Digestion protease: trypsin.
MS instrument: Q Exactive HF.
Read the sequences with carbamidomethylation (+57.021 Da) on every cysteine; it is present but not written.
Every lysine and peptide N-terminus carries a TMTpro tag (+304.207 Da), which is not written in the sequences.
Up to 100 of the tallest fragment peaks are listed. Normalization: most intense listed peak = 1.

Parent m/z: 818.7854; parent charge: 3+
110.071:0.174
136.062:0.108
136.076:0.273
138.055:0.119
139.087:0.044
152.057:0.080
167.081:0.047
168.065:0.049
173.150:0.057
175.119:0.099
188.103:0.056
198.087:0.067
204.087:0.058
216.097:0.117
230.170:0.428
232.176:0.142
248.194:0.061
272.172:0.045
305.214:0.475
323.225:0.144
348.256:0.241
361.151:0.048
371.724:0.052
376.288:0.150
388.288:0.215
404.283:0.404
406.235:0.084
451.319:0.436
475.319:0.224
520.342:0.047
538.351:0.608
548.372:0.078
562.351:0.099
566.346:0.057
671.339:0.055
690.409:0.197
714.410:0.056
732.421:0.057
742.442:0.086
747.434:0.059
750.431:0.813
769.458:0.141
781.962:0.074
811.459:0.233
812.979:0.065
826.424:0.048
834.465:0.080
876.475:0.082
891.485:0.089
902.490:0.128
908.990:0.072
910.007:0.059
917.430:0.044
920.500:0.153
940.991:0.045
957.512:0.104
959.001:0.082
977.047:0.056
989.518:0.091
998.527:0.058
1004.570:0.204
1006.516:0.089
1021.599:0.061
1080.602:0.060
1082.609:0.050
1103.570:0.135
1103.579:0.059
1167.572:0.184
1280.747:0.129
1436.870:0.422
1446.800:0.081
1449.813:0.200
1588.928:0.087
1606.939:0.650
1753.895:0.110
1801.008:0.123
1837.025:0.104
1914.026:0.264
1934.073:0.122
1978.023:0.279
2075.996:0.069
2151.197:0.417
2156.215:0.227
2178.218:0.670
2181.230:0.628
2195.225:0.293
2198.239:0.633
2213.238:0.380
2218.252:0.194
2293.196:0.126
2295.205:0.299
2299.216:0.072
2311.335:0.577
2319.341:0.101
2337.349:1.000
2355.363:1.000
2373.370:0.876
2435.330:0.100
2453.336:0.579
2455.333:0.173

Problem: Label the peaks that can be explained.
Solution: 451.319 = y1 +K | 538.351 = y2 +S | 750.431 = y4 +PD | 917.430 = y5 +S[Phospho] | 404.283 = b1 +V | 475.319 = b2 +A | 562.351 = b3 +S | 690.409 = b4 +Q | 747.434 = b5 +G | 834.465 = b6 +S | 891.485 = b7 +G | 1004.570 = b8 +L | 1436.870 = b9 +K | 769.458 = b10++ +T | 959.001 = b13++ +S[Phospho]PD | 520.342 = y2-H2O | 732.421 = y4-H2O | 920.500 = y6-H3PO4 | 977.047 = y14-H3PO4++ | 1606.939 = b11-H3PO4 | 910.007 = b13-H3PO4++ | 376.288 = a1 | 305.214 = intact tag

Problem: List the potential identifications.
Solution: VASQGSGLKTS[Phospho]PDSK (confidence 0.99)

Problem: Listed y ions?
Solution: y1, y2, y4 and y5.

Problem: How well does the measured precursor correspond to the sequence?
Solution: Taking 818.7856 as the calculated m/z, the error equals -0.2 ppm.